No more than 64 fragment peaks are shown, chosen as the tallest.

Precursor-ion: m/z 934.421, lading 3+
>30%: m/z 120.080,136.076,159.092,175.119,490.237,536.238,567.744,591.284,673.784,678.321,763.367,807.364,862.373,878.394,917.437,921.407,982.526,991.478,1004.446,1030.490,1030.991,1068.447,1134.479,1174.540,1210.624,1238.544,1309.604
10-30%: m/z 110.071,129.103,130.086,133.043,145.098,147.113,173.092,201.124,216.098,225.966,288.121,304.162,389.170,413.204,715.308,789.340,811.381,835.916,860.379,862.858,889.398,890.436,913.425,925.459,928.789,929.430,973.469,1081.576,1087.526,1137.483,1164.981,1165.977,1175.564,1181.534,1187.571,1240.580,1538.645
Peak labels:
m/z 175.119: y1 +R
m/z 304.162: y2 +E
m/z 490.237: y3 +W
m/z 591.284: y4 +T
m/z 678.321: y5 +S
m/z 807.364: y6 +E
m/z 921.407: y7 +N
m/z 1068.447: y8 +M(ox)
m/z 1181.534: y9 +I
m/z 1238.544: y10 +G
m/z 1309.604: y11 +A
m/z 173.092: b2 +TA
m/z 288.121: b3 +D
m/z 389.170: b4 +T
m/z 536.238: b5 +F
m/z 763.367: b8 +GGI
m/z 878.394: b9 +D
m/z 991.478: b10 +I
m/z 1004.446: y8-CH4SO
m/z 860.379: b9-H2O
m/z 973.469: b10-H2O
m/z 145.098: a2
m/z 120.080: imm. F
m/z 133.043: imm. C(cam)
m/z 159.092: imm. W
Assignment: TADTFGGIDILC(cam)NNAGIM(ox)NESTWER
Assignment confidence: secure
Theoretical neutral mass: 2800.2432 Da; Backbone bonds with an ion: 18 of 24; Protein: 15-hydroxyprostaglandin dehydrogenase [NAD(+)] (zgc:56585, A0A2U9B7U9); Position in protein: 78-102; Organism: Scophthalmus maximus; Neutral mass: 2800.241 Da; Residues whose order the peaks leave open: T1-A2, G6-I8, L11-N14

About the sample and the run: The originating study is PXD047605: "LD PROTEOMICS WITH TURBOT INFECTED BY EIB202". Taxonomy: Scophthalmus maximus. Liver homogenised in sucrose buffer, lipid droplets purified by ultracentrifugation and washing, proteins extracted; 4D label-free LC-MS/MS on Q Exactive HF. Conditions of this sample: material: liver lipid droplets; time: 48 hours post-injection; treatment: PBS injection (control). Proteins were proteolysed with trypsin. MS/MS on Q Exactive HF, fragmentation by HCD.